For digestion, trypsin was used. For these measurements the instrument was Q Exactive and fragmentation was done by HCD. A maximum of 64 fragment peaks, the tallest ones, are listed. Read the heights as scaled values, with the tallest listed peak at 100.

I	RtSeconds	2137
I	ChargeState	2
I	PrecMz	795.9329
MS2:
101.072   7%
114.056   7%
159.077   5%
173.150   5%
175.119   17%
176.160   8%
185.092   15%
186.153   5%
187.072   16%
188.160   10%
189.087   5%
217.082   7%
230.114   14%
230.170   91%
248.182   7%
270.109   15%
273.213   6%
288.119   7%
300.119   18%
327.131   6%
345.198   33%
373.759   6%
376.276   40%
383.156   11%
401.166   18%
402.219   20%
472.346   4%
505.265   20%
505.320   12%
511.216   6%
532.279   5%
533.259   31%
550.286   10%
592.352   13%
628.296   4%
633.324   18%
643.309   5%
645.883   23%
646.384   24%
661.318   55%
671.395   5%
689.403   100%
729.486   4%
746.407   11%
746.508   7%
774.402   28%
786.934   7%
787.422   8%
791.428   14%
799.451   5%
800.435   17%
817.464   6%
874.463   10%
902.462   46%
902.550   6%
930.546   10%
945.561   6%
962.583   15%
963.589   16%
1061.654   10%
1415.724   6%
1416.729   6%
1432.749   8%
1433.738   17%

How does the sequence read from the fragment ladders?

The precursor sits at m/z 795.9329 with charge 2+, so the neutral mass is 1589.851 Da.

y ladder (C-terminus first), start = water + proton (19.018):
y1 376.276: +357.258 = K(+229.16)
y2 505.320: +129.044 = E
y3 592.352: +87.032 = S
y4 689.403: +97.051 = P
y5 817.464: +128.061 = Q
y6 930.546: +113.082 = L/I
From: last y ion; to: whole peptide (MH+); difference: 660.31 = residues left unassigned

For the b series, read from the N-terminus and start from a proton (1.007):
b1 345.198: +344.191 = D with the terminal +229.16
b2 402.219: +57.021 = G
b3 533.259: +131.040 = M
b4 661.318: +128.059 = Q
b5 774.402: +113.084 = L/I
b6 902.462: +128.060 = Q

The peptide (tmt)-DGMQLQPSEK(tmt) is the match, with a theoretical mass of 1589.849 Da. The masses do not tell L from I, so that choice is not read from the ladders.

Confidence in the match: 99%
Labelled peaks:
- immonium Q, 101.072
- PS internal, 185.092
- SE-CO internal, 189.087
- SE internal, 217.082
- intact tag, 230.170
- b(1), 345.198
- y(1), 376.276
- b(2), 402.219
- a(3), 505.265
- y(2), 505.320
- b(3), 533.259
- y(3), 592.352
- a(4), 633.324
- b(4)-H2O, 643.309
- b(4), 661.318
- y(4)-H2O, 671.395
- y(4), 689.403
- a(5), 746.407
- b(5), 774.402
- precursor-H2O^2+, 786.934
- precursor-NH3^2+, 787.422
- y(5)-H2O, 799.451
- y(5)-NH3, 800.435
- y(5), 817.464
- a(6), 874.463
- b(6), 902.462
- y(6), 930.546